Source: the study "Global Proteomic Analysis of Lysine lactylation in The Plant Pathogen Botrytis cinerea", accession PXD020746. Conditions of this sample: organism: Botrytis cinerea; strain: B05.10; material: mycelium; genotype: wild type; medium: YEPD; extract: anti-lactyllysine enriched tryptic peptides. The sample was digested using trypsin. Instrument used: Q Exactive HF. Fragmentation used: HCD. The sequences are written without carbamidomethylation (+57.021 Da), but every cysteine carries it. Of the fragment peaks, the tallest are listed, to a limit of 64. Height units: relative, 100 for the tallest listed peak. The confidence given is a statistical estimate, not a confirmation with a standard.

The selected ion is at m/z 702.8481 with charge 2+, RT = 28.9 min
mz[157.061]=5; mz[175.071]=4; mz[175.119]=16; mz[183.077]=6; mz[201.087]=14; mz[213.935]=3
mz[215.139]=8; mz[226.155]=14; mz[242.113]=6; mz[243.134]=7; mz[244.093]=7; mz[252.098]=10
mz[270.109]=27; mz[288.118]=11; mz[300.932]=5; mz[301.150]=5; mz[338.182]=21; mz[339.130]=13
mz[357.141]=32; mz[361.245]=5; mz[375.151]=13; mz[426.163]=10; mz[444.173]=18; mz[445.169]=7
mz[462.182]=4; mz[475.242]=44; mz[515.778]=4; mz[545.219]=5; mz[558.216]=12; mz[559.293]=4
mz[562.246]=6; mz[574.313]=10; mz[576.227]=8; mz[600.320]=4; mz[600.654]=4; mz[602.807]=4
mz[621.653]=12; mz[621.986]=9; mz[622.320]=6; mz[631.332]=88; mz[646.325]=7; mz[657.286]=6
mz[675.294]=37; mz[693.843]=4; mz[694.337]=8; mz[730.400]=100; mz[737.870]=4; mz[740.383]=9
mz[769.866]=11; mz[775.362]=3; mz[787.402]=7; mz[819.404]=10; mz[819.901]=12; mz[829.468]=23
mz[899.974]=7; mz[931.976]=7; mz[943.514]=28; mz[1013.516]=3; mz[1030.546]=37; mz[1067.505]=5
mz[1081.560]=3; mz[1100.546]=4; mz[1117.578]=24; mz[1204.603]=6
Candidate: [Acetyl]-ASSSSNVVGVHYR
Estimated confidence: 0.99
Modified residues: acetylation on the N-terminus | Elemental formula: C59H93N19O21 | Theoretical neutral mass: 1403.6793 Da | Precursor mass error: +1.6 ppm | Matched intensity: 75% | Cleavages seen: 12 of 12
Fragment ions:
internal SS-H2O	157.061
internal SS	175.071
y1	175.119
b2-H2O	183.077
b2	201.087
b3-H2O	270.109
b3	288.118
internal SNV	301.150
y2	338.182
b4-H2O	357.141
b4	375.151
b5-H2O	444.173
b5	462.182
y3	475.242
y9²⁺	515.778
b6-H2O	558.216
y10²⁺	559.293
y4	574.313
b6	576.227
y11²⁺	602.807
y5	631.332
y12²⁺	646.325
b7-H2O	657.286
b7	675.294
precursor-H2O²⁺	693.843
precursor-NH3²⁺	694.337
y6	730.400
y7	829.468
y8	943.514
y9-NH3	1013.516
y9	1030.546
b11	1067.505
y10-NH3	1100.546
y10	1117.578
y11	1204.603